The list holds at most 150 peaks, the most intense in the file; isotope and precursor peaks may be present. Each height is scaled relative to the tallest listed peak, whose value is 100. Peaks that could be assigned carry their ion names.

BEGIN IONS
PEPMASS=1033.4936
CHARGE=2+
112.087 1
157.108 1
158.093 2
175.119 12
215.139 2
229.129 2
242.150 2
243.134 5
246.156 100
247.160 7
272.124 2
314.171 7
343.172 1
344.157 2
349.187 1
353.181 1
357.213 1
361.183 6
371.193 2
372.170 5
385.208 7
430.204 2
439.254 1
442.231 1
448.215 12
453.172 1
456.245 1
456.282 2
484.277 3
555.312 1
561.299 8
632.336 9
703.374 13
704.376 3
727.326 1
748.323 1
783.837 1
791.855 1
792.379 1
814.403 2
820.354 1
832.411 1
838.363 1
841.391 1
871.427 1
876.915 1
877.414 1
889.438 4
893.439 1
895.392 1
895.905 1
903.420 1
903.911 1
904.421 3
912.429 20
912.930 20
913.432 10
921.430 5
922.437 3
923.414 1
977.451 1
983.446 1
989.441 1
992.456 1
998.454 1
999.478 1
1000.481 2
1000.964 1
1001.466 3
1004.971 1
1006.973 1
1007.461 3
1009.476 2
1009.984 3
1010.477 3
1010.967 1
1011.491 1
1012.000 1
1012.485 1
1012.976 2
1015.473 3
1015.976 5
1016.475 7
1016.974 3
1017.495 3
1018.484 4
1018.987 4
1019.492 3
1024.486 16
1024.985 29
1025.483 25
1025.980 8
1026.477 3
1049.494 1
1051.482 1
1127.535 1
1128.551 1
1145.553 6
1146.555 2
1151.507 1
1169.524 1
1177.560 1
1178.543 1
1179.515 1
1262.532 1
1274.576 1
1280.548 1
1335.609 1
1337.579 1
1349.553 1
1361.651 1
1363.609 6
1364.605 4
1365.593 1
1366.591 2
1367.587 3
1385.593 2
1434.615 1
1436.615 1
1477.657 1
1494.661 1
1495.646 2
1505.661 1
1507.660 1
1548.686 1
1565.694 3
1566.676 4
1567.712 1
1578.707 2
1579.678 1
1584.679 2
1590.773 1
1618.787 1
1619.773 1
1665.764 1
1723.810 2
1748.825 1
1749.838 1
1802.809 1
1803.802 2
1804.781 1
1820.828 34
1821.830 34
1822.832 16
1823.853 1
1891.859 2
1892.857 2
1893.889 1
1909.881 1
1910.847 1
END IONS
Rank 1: no reliable match
Neutral mass: 2064.973 Da

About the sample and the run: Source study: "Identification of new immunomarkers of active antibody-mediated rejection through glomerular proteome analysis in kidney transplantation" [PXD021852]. Taxonomy: Homo sapiens. Sample details: material: laser-microdissected glomeruli from FFPE kidney allograft biopsy. Enzyme: trypsin. Spectra were acquired on Orbitrap Fusion Lumos.